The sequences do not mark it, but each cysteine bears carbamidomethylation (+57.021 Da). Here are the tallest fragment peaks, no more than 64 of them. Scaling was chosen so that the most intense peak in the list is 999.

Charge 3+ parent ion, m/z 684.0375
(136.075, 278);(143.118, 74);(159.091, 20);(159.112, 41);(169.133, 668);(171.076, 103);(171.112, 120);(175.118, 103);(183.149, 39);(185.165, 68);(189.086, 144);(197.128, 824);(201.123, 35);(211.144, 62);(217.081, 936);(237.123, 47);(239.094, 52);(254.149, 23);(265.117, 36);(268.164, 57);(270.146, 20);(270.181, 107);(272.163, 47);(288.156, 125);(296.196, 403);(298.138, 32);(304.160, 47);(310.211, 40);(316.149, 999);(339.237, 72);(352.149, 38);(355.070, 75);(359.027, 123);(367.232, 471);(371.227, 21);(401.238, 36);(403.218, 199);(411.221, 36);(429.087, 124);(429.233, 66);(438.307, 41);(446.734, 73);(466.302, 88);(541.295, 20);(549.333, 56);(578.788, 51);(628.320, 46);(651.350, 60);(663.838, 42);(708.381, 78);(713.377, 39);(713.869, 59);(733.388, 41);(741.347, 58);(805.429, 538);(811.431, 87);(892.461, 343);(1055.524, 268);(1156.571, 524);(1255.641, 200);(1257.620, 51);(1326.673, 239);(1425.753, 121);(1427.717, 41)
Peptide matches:
* TDVLPVVAVTYSPGPHLER (confident)
PTMs: none
Elemental formula: C93H148N24O28
Calculated monoisotopic mass: 2049.0895 Da
Precursor error: +0.6 ppm
Matched intensity: 88%
Backbone bonds with an ion: 14 of 18
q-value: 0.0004
Neutral mass: 2049.091 Da
Residues whose order the peaks leave open: T1-D2, P5-V6, P15-L17
Marked peaks:
imm(Y) 136.075
VA-CO internal 143.118
PV-CO internal 169.133
VA internal 171.112
y1 175.118
LP-CO internal 183.149
a2 189.086
PV internal 197.128
VT internal 201.123
LP internal 211.144
b2 217.081
TY-CO internal 237.123
TY internal 265.117
VVA internal 270.181
a3 288.156
PVV internal 296.196
b3-H2O 298.138
y2 304.160
VLP internal 310.211
b3 316.149
TYS internal 352.149
PVVA internal 367.232
VAVT internal 371.227
a4 401.238
y7++ 403.218
b4-H2O 411.221
b4 429.233
y8++ 446.734
PVVAV internal 466.302
y10++ 578.788
y11++ 628.320
y5 651.350
y12++ 663.838
y6 708.381
y13++ 713.377
y7 805.429
y15++ 811.431
y8 892.461
y9 1055.524
y10 1156.571
y11 1255.641
y12 1326.673
y13 1425.753

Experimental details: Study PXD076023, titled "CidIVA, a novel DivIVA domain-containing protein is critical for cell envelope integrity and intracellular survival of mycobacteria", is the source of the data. The study examines the function of DivIVA-domain proteins of Mycobacterium smegmatis, here the interaction partners of Msm5083 in lipid biogenesis. Anti-FLAG immunoprecipitates from a strain expressing 3XFLAG-tagged Msm5083 and from a control strain carrying the empty 3XFLAG vector, both grown 12 h, were compared in four biological replicates each. Experimental condition: organism: Mycobacterium smegmatis; material: cell lysate immunoprecipitate; treatment: anti-FLAG pull-down; time: 12 h growth. The enzyme used for digestion was trypsin. Instrument: orbitrap, HCD.